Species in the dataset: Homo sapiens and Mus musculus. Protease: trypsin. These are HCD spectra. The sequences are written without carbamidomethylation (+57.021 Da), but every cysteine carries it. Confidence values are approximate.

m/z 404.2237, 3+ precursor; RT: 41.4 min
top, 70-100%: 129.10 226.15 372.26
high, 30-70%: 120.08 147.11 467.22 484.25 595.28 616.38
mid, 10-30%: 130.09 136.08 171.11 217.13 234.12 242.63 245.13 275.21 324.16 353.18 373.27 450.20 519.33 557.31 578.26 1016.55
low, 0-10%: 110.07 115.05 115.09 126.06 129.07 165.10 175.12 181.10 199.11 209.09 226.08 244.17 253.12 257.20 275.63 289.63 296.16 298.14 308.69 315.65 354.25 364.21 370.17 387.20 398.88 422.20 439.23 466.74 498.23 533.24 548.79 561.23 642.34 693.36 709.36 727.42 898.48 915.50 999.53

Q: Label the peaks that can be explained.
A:
147.11	y(1) +K
275.21	y(2) +K
372.26	y(3) +P
519.33	y(4) +F
616.38	y(5) +P
308.69	y(5)++
915.50	y(8) +GNQ
1016.55	y(9) +T
557.31	y(10)++ +P
296.16	b(3) +PPT
353.18	b(4) +G
467.22	b(5) +N
595.28	b(6) +Q
129.10	y(1)-H2O
130.09	y(1)-NH3
257.20	y(2)-H2O
354.25	y(3)-H2O
727.42	y(6)-NH3
364.21	y(6)-NH3++
898.48	y(8)-NH3
999.53	y(9)-NH3
548.79	y(10)-NH3++
450.20	b(5)-NH3
578.26	b(6)-NH3
439.23	a(5)
171.11	internal-PT-CO
181.10	internal-PT-H2O
199.11	internal-PT
217.13	internal-PF-CO
226.15	internal-PK
245.13	internal-PF
370.17	internal-PTGN
498.23	internal-PTGNQ
120.08	immonium F

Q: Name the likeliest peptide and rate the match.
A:
* PPTGNQPFPKK 0.99

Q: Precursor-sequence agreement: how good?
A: Using the theoretical m/z of 404.2241, one obtains an error of -1.1 ppm.

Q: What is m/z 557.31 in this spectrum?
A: At m/z 557.31: y(10)++, corresponding to the last 10 residues (PTGNQPFPKK), charge 2+.

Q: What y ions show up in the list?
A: y1, y2, y3, y4, y5, y8, y9 and y10.

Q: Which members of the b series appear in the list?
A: b3, b4, b5 and b6.